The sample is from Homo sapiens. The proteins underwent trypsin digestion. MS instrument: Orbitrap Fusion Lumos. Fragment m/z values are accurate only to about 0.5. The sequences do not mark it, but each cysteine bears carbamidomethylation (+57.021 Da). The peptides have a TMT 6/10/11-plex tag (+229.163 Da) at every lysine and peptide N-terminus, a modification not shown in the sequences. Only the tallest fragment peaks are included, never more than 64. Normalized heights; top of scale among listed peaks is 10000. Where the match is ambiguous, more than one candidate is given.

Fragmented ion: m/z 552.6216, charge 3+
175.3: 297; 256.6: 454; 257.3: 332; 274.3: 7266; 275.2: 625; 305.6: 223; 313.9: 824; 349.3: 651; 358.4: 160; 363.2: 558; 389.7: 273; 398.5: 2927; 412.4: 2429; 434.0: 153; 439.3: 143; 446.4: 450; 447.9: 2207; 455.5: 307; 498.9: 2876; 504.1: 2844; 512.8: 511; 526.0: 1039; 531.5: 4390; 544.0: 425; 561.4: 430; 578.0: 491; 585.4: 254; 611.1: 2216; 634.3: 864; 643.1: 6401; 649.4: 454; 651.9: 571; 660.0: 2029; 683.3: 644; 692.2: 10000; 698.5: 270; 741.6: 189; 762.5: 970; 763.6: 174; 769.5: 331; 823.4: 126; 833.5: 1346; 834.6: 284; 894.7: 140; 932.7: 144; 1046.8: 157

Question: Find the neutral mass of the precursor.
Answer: Result 1654.843 Da; calc: (m/z − 1.00728) × 3.

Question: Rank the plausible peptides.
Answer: {"RGS[+79.9663]NVALM[+15.9949]LDVR": "99%"}

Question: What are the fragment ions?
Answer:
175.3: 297 y1; 256.6: 454 b3-H3PO4++; 257.3: 332 ?; 274.3: 7266 y2; 275.2: 625 ?; 305.6: 223 b3++; 313.9: 824 b4-H3PO4++; 349.3: 651 ?; 358.4: 160 ?; 363.2: 558 ?; 389.7: 273 ?; 398.5: 2927 ?; 412.4: 2429 b5++; 434.0: 153 ?; 439.3: 143 ?; 446.4: 450 ?; 447.9: 2207 b6++; 455.5: 307 b7-H3PO4++; 498.9: 2876 ?; 504.1: 2844 b7++; 512.8: 511 ?; 526.0: 1039 ?; 531.5: 4390 ?; 544.0: 425 ?; 561.4: 430 ?; 578.0: 491 b8++; 585.4: 254 b9-H3PO4++; 611.1: 2216 ?; 634.3: 864 b9++; 643.1: 6401 b10-H3PO4++; 649.4: 454 y5; 651.9: 571 ?; 660.0: 2029 ?; 683.3: 644 ?; 692.2: 10000 b10++; 698.5: 270 ?; 741.6: 189 ?; 762.5: 970 y6; 763.6: 174 y6 13C; 769.5: 331 ?; 823.4: 126 ?; 833.5: 1346 y7; 834.6: 284 y7 13C; 894.7: 140 ?; 932.7: 144 ?; 1046.8: 157 ?

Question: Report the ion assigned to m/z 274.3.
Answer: m/z: 274.3 | Ion: y2 | Description: the last 2 residues (VR), charge 1+

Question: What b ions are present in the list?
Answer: b3, b5, b6, b7, b8, b9 and b10.